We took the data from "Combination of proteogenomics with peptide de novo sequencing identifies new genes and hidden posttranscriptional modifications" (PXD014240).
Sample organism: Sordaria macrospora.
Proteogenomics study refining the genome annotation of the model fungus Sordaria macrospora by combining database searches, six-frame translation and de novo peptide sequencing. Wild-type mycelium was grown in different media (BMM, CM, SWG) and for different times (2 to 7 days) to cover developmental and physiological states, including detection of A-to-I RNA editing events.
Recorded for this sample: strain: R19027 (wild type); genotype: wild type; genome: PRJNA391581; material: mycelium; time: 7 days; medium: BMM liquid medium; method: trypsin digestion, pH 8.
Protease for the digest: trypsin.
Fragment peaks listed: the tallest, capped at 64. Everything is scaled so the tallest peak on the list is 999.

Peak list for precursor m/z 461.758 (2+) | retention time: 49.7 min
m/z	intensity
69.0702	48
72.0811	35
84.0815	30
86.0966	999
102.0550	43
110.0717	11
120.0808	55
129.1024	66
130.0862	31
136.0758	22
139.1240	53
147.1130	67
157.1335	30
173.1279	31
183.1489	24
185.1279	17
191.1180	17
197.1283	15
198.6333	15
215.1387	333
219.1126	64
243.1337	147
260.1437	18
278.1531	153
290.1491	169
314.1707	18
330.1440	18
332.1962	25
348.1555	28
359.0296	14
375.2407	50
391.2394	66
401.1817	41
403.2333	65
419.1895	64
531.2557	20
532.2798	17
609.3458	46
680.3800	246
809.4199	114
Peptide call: IEAFAIMK
Conf.: 0.99
Formula: C43H71N9O11S
Share of listed intensity explained: 89%
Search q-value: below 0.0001
Protein match: threonine--tRNA ligase (SMACR_03505, A0A8S8ZFC1)
Residues: 271-278
Observed mass: 921.501 Da
Stretches of unproven order: F4-A5
Fragment ions: 84.0815 (imm K-NH3); 86.0966 (imm L/I); 102.0550 (imm E); 120.0808 (imm F); 129.1024 (y1-H2O); 130.0862 (y1-NH3); 147.1130 (y1); 157.1335 (internal AI-CO); 185.1279 (internal AI); 191.1180 (internal AF-CO); 215.1387 (a2); 219.1126 (internal AF); 243.1337 (b2); 260.1437 (y2-H2O); 278.1531 (y2); 290.1491 (internal AFA); 314.1707 (b3); 330.1440 (internal EAF-H2O); 332.1962 (internal FAI); 348.1555 (internal EAF); 391.2394 (y3); 403.2333 (internal AFAI); 419.1895 (internal EAFA); 532.2798 (b5); 609.3458 (y5); 680.3800 (y6); 809.4199 (y7)